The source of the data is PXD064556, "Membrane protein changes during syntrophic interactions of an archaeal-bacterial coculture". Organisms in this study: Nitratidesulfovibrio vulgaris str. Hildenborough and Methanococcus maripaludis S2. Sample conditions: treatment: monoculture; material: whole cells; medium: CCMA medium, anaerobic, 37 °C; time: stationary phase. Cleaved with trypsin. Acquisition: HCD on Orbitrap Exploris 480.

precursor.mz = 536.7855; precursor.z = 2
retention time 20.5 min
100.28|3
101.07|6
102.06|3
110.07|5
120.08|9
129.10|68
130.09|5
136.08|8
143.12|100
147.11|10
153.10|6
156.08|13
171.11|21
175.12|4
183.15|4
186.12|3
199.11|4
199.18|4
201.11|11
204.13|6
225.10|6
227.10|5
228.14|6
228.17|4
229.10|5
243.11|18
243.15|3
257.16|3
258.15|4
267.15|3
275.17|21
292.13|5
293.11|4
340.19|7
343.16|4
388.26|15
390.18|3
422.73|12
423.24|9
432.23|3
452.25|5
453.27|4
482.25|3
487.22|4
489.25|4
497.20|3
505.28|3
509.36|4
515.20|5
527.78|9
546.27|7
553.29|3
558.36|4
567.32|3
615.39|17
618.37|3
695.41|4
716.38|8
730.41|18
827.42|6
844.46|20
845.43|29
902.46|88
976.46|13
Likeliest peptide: GIGDDGGIIGAK
Certainty: 98%
Other candidates: none found
Modified residues: none
Chemical formula: C45H77N13O17
Monoisotopic mass: 1071.5560 Da
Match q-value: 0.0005
Observed mass: 1071.556 Da
Order taken from the database: G1-I2, G7-I8, G10-A11
Ion assignments: y1 = 147.11 | y3 = 275.17 | y4 = 388.26 | y6 = 558.36 | y7 = 615.39 | y8 = 730.41 | y9 = 845.43 | y10 = 902.46 | b2 = 171.11 | b3 = 228.14 | b4 = 343.16 | y1-18 = 129.10 | y1-17 = 130.09 | y3-18 = 257.16 | y3-17 = 258.15 | b2-18 = 153.10 | b6-18 = 497.20 | a2 = 143.12 | precursor-18^2 = 527.78